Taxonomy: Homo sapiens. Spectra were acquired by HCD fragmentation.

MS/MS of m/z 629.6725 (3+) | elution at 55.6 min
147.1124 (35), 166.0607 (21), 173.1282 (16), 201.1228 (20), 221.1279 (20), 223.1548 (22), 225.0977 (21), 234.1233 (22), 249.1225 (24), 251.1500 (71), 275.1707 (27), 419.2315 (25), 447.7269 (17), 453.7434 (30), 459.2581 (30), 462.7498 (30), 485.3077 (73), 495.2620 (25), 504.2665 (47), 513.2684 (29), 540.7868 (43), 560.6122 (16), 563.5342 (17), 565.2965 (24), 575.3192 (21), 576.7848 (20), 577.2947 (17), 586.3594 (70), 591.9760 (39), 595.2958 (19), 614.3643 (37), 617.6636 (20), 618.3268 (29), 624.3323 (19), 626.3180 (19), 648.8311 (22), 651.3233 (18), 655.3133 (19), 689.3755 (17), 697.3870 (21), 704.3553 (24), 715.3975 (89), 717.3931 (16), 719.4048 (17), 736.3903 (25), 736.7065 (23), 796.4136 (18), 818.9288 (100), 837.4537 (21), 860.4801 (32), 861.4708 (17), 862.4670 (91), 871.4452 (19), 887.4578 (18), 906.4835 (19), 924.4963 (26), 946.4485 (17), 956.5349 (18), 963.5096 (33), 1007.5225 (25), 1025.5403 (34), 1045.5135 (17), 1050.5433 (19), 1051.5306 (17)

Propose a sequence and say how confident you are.
LHLRSETSTFETPLGAK (almost certain)

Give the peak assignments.
* 147.1124 = y_1
* 201.1228 = y_2-NH3
* 221.1279 = int(TF-CO)
* 223.1548 = a_2
* 249.1225 = int(TF)
* 251.1500 = b_2
* 275.1707 = y_3
* 419.2315 = b_7 2+
* 453.7434 = b_8-H2O 2+
* 462.7498 = b_8 2+
* 485.3077 = y_5
* 504.2665 = b_9-H2O 2+
* 513.2684 = b_9 2+
* 586.3594 = y_6
* 591.9760 = y_16 3+
* 651.3233 = b_11 2+
* 697.3870 = y_7-H2O
* 715.3975 = y_7
* 818.9288 = y_15 2+
* 837.4537 = b_7
* 862.4670 = y_8
* 887.4578 = y_16 2+
* 906.4835 = b_8-H2O
* 924.4963 = b_8
* 963.5096 = y_9
* 1007.5225 = b_9-H2O
* 1025.5403 = b_9
* 1050.5433 = y_10